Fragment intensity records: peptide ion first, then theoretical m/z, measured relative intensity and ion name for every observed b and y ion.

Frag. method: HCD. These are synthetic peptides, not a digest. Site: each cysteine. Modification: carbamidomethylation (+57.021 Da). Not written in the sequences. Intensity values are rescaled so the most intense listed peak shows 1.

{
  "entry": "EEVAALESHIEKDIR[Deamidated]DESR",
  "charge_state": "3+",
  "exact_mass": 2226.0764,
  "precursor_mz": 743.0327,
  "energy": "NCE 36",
  "mz_array": [175.119, 259.092, 262.151, 358.161, 391.194, 429.198, 500.235, 506.221, 510.259, 663.306, 699.852, 743.368, 776.390, 807.890, 864.432, 891.417, 899.950, 918.952, 935.469, 985.003, 1019.512, 1148.554, 1261.638],
  "intensity_array": [0.100, 1.000, 0.380, 0.160, 0.410, 0.060, 0.030, 0.480, 0.090, 0.070, 0.050, 0.080, 0.090, 0.050, 0.060, 0.200, 0.080, 0.020, 0.110, 0.030, 0.050, 0.070, 0.040],
  "assignment": ["y1", "b2", "y2", "b3", "y3", "b4", "b5", "y4", "y8++", "y5", "y11++", "y12++", "y6", "y13++", "y14++", "y7", "y15++", "b16++", "y16++", "y17++", "y8", "y9", "y10"]
}

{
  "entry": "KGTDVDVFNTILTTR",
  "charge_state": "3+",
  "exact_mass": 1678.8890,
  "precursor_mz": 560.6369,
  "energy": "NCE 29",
  "mz_array": [175.119, 245.653, 276.167, 302.195, 308.650, 358.185, 377.214, 402.198, 431.719, 488.740, 490.298, 501.267, 539.264, 603.382, 616.294, 704.430, 715.362, 818.473, 862.430, 965.541, 976.473, 1077.521, 1190.605],
  "intensity_array": [0.030, 0.010, 0.030, 0.020, 0.010, 0.010, 0.270, 0.020, 0.010, 0.020, 1.000, 0.060, 0.170, 0.310, 0.190, 0.210, 0.510, 0.170, 0.250, 0.020, 0.150, 0.160, 0.030],
  "assignment": ["y1", "y4++", "y2", "y5++", "b6++", "b7++", "y3", "b4", "b8++", "b9++", "y4", "b5", "b10++", "y5", "b6", "y6", "b7", "y7", "b8", "y8", "b9", "b10", "b11"]
}

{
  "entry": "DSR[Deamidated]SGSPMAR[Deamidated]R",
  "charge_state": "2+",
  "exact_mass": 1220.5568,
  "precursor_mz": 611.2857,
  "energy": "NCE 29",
  "mz_array": [175.119, 203.066, 316.171, 332.204, 359.687, 360.151, 403.241, 431.714, 447.183, 510.256, 534.282, 591.237, 631.334, 718.366, 775.388, 862.420],
  "intensity_array": [0.090, 0.140, 0.070, 0.060, 0.010, 0.200, 0.070, 0.020, 0.060, 0.030, 0.030, 0.020, 0.960, 0.200, 0.550, 1.000],
  "assignment": ["y1", "b2", "y5++", "y2", "y6++", "b3", "y3", "y8++", "b4", "y9++", "y4", "b6", "y5", "y6", "y7", "y8"]
}

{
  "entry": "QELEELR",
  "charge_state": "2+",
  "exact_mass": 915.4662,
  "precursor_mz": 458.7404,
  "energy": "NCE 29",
  "mz_array": [175.119, 258.108, 288.203, 330.190, 371.193, 417.246, 500.235, 546.288, 659.372, 788.415],
  "intensity_array": [0.310, 0.140, 0.720, 0.160, 0.030, 0.670, 0.010, 1.000, 0.970, 0.140],
  "assignment": ["y1", "b2", "y2", "y5++", "b3", "y3", "b4", "y4", "y5", "y6"]
}

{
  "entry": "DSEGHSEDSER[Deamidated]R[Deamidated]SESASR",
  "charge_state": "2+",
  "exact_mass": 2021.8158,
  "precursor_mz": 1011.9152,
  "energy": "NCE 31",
  "mz_array": [175.119, 262.151, 333.188, 420.220, 526.189, 549.263, 613.221, 636.295, 737.787, 742.264, 793.380, 846.364, 857.291, 944.323, 954.402, 1073.365, 1166.540, 1497.641],
  "intensity_array": [0.160, 0.080, 0.080, 0.350, 0.850, 0.070, 0.410, 1.000, 0.040, 0.340, 0.310, 0.150, 0.500, 0.060, 0.070, 0.200, 0.200, 0.070],
  "assignment": ["y1", "y2", "y3", "y4", "b5", "y5", "b6", "y6", "b13++", "b7", "y7", "y15++", "b8", "b9", "y17++", "b10", "y10", "y13"]
}

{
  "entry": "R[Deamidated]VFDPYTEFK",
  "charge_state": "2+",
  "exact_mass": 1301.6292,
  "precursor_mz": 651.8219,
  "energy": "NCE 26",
  "mz_array": [147.113, 257.161, 294.181, 392.697, 404.229, 423.224, 450.211, 519.256, 523.745, 573.279, 687.335, 784.388, 899.415, 1046.483, 1145.551],
  "intensity_array": [0.040, 0.180, 0.090, 0.240, 0.040, 0.030, 0.030, 0.030, 0.170, 0.050, 0.040, 1.000, 0.480, 1.000, 0.070],
  "assignment": ["y1", "b2", "y2", "y6++", "b3", "y3", "y7++", "b4", "y8++", "y9++", "y5", "y6", "y7", "y8", "y9"]
}

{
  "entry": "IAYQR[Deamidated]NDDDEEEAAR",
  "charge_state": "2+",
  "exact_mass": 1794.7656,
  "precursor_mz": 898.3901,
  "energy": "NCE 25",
  "mz_array": [175.119, 185.128, 246.156, 317.193, 348.192, 446.236, 476.250, 575.278, 633.336, 660.769, 704.321, 724.798, 747.378, 775.816, 806.330, 819.348, 841.848, 862.405, 934.375, 977.432, 1049.402, 1092.459, 1163.445, 1221.502, 1320.530, 1350.544, 1448.588, 1479.587, 1550.624, 1611.652, 1621.661],
  "intensity_array": [0.150, 0.120, 0.170, 0.230, 0.150, 0.170, 0.330, 0.120, 0.160, 0.050, 0.130, 0.460, 0.050, 0.030, 0.910, 0.180, 0.130, 0.070, 0.240, 0.040, 0.280, 0.030, 1.000, 0.020, 0.290, 0.030, 0.060, 0.020, 0.020, 0.020, 0.010],
  "assignment": ["y1", "b2", "y2", "y3", "b3", "y4", "b4", "y5", "b5", "y11++", "y6", "y12++", "b6", "b13++", "y13++", "y7", "y14++", "b7", "y8", "b8", "y9", "b9", "y10", "b10", "y11", "b11", "y12", "b12", "b13", "y13", "b14"]
}

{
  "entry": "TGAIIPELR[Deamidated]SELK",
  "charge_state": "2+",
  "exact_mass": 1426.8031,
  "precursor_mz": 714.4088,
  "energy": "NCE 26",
  "mz_array": [159.076, 230.114, 343.198, 456.282, 476.271, 486.772, 543.314, 633.357, 746.441, 875.483, 972.536, 1085.620, 1198.704],
  "intensity_array": [0.030, 0.220, 0.660, 0.310, 0.030, 0.090, 0.040, 0.010, 0.010, 0.010, 1.000, 0.160, 0.020],
  "assignment": ["b2", "b3", "b4", "b5", "y4", "y8++", "y9++", "y5", "y6", "y7", "y8", "y9", "y10"]
}

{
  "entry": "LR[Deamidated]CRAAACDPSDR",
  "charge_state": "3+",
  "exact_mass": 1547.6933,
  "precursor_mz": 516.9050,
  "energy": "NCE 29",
  "mz_array": [175.119, 237.619, 271.176, 290.146, 294.158, 295.132, 329.676, 365.195, 375.148, 377.178, 400.713, 410.666, 474.231, 538.242, 559.754, 587.308, 589.258, 639.769, 658.345, 718.312, 729.382, 749.288, 800.420, 820.325, 891.362, 962.400, 1075.477],
  "intensity_array": [0.080, 0.190, 0.060, 0.010, 0.010, 0.020, 0.020, 0.040, 0.070, 0.060, 0.060, 0.020, 1.000, 0.030, 0.040, 0.010, 0.190, 0.960, 0.010, 0.200, 0.050, 0.160, 0.070, 0.090, 0.010, 0.040, 0.040],
  "assignment": ["y1", "y4++", "b2", "y2", "b4++", "y5++", "b5++", "b6++", "y6++", "y3", "b7++", "y7++", "y4", "b9++", "y10++", "b4", "y5", "y11++", "b5", "y12++", "b6", "y6", "b7", "y7", "y8", "y9", "b9"]
}

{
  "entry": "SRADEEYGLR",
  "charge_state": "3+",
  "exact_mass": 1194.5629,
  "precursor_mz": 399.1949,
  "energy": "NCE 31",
  "mz_array": [158.092, 175.119, 215.606, 244.140, 254.648, 288.203, 315.178, 345.224, 430.204, 508.288, 559.247, 637.330, 688.290],
  "intensity_array": [0.070, 0.280, 0.010, 0.080, 0.040, 0.100, 0.040, 1.000, 0.570, 0.640, 0.510, 0.060, 0.370],
  "assignment": ["b3++", "y1", "b4++", "b2", "y4++", "y2", "b3", "y3", "b4", "y4", "b5", "y5", "b6"]
}

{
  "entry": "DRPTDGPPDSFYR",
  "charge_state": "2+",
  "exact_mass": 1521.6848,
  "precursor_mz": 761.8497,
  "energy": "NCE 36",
  "mz_array": [175.119, 272.135, 338.182, 370.172, 418.698, 441.211, 470.236, 485.251, 519.728, 572.283, 585.263, 626.286, 642.284, 687.310, 704.336, 739.337, 784.362, 836.390, 881.415, 938.437, 951.417, 1038.449, 1053.464, 1154.511, 1185.517, 1251.564, 1348.580],
  "intensity_array": [0.390, 0.320, 0.070, 0.030, 0.020, 0.040, 0.230, 0.040, 0.020, 0.840, 0.790, 0.120, 0.130, 0.030, 0.690, 0.020, 0.060, 0.080, 0.170, 1.000, 0.350, 0.070, 0.320, 0.080, 0.080, 0.290, 0.020],
  "assignment": ["y1", "b2", "y2", "b7++", "b8++", "y7++", "b4", "y3", "b10++", "y4", "b5", "y11++", "b6", "y5", "y12++", "b7", "y6", "b8", "y7", "y8", "b9", "b10", "y9", "y10", "b11", "y11", "b12"]
}

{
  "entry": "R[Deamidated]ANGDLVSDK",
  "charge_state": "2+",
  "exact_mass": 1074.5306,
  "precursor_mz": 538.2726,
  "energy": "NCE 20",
  "mz_array": [147.113, 229.130, 262.140, 343.172, 349.172, 424.211, 448.240, 459.730, 515.221, 561.324, 628.305, 676.351, 727.373, 733.373, 847.416, 918.453, 929.432],
  "intensity_array": [0.090, 0.280, 0.150, 0.070, 1.000, 0.330, 0.300, 0.190, 0.060, 0.270, 0.020, 0.150, 0.040, 0.460, 0.870, 0.160, 0.140],
  "assignment": ["y1", "b2", "y2", "b3", "y3", "y8++", "y4", "y9++", "b5", "y5", "b6", "y6", "b7", "y7", "y8", "y9", "b9"]
}

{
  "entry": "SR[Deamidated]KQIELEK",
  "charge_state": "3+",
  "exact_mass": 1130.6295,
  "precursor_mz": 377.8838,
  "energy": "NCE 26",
  "mz_array": [147.113, 195.123, 245.124, 251.143, 276.155, 316.187, 372.206, 373.219, 389.239, 444.263, 501.278, 518.282, 522.806, 614.362, 631.366, 743.405, 759.425, 887.520],
  "intensity_array": [0.580, 0.040, 0.060, 0.030, 0.350, 0.050, 0.180, 0.070, 1.000, 0.860, 0.260, 0.840, 0.030, 0.030, 0.210, 0.060, 0.160, 0.030],
  "assignment": ["y1", "y3++", "b2", "b4++", "y2", "y5++", "b6++", "b3", "y3", "y7++", "b4", "y4", "y8++", "b5", "y5", "b6", "y6", "y7"]
}